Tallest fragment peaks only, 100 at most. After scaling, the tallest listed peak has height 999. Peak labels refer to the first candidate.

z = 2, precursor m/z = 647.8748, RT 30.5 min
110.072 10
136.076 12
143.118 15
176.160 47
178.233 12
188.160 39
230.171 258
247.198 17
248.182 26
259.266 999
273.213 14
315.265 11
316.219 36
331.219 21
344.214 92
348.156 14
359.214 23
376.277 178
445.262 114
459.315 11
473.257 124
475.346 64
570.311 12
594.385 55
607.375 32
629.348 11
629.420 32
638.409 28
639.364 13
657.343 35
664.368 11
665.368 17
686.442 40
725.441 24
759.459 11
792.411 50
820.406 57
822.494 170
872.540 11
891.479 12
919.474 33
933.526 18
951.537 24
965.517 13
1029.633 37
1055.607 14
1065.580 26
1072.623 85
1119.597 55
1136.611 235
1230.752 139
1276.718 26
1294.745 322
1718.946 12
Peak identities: 376.277 = y1, 475.346 = y2, 638.409 = y3, 725.441 = y4, 822.494 = y5, 951.537 = y6, 344.214 = b1, 473.257 = b2, 570.311 = b3, 657.343 = b4, 820.406 = b5, 919.474 = b6, 933.526 = y6-H2O, 316.219 = a1, 445.262 = a2, 629.348 = a4, 792.411 = a5, 891.479 = a6, 639.364 = prec-NH3^2, 1294.745 = prec, 348.156 = int. PSY, 136.076 = Y immonium, 230.171 = intact tag
Possible peptides:
1. (tmt)-NEPSYVK(tmt), 99%
Modified residues: a TMT 6/10/11-plex tag on the N-terminus and a TMT 6/10/11-plex tag on K7; Elemental formula: C53[13C]8H97N11[15N]2O17; Intensity explained: 45%; Bond coverage: 6 of 6; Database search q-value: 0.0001; Protein: Uncharacterized metal-dependent hydrolase YabD (yabD, P37545); Location: 217-223; Organism: Bacillus subtilis; Neutral mass: 1293.735 Da; Residues the ladder does not order: none

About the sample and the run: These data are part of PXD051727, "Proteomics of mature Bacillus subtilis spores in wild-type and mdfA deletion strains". The sample analysed here came from Bacillus subtilis PY79. The sample: strain: PY79; material: mature spores; extract: high pH reversed-phase peptide fraction; fraction: 3. Digestion enzyme: trypsin. MS instrument: Orbitrap Fusion.